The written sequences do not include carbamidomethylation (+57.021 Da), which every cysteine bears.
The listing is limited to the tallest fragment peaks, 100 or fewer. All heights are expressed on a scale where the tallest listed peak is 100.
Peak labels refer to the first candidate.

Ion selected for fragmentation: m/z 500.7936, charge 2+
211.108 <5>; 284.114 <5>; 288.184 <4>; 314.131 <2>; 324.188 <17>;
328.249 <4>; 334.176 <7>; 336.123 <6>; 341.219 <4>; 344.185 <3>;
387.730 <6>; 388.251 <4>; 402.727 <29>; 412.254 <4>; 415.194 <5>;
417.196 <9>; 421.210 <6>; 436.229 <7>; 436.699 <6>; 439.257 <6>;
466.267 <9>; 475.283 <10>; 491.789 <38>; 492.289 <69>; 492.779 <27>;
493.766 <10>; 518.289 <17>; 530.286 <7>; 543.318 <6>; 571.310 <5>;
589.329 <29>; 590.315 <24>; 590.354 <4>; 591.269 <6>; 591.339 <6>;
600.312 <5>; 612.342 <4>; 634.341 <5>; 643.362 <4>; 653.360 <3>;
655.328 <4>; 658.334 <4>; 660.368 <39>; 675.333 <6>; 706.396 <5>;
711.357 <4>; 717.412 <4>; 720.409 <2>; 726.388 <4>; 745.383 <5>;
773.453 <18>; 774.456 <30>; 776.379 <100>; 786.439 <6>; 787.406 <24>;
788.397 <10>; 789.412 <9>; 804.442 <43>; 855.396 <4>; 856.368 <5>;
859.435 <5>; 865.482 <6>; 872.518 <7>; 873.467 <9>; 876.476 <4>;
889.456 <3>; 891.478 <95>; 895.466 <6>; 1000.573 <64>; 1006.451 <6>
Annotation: y3 518.29, y4 589.33, y5 660.37, y6 773.45, y7 872.52, b3 341.22, b4 412.25, y4-H2O 571.31, b2-NH3 211.11, b3-NH3 324.19, b5-NH3 466.27, precursor-H2O^2 491.79, precursor 1000.57
Putative IDs:
#1 QVLAAK[hydroxyisobutyryl]ER	strong, 90%
Chemical formula: C43H77N13O14; Precursor error: +1.4 ppm; Cleavages seen: 5 of 7; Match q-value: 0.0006; Taxon: Mus musculus; Observed mass: 999.573 Da

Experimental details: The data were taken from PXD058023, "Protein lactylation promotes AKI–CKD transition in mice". Sample from Mus musculus. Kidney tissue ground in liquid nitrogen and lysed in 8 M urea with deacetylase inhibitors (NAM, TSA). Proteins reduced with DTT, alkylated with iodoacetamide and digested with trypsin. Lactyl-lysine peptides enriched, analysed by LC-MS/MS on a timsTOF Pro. The sample: material: kidney. Proteins were proteolysed with trypsin. MS/MS acquired on timsTOF Pro. Peaks come from MaxQuant's processed lists, in which most multiply charged fragments are given as 1+.